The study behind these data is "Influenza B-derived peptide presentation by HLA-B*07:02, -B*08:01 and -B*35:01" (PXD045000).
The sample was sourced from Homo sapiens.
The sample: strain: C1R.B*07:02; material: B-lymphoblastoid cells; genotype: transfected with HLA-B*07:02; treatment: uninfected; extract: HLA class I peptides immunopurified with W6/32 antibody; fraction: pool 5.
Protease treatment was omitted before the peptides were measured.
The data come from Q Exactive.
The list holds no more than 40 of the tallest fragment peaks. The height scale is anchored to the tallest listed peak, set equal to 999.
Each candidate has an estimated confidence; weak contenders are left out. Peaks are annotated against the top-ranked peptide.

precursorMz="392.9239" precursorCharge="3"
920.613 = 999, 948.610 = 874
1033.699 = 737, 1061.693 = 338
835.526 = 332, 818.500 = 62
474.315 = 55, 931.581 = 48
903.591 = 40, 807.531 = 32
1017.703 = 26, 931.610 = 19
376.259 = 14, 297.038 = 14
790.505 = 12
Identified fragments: b8 835.53, b9 +L 948.61, b10 +L 1061.69, b8-NH3 818.50, b9-NH3 931.58, a8 807.53, a9 920.61, a10 1033.70
Rank 1: LPRRAALGLLP
How sure: high
Cleavages seen: 3 of 10
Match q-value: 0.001
Source protein: Protein disulfide isomerase CRELD2 (CRELD2, Q6UXH1)
Residues: 3-13
Order taken from the database: L1-G8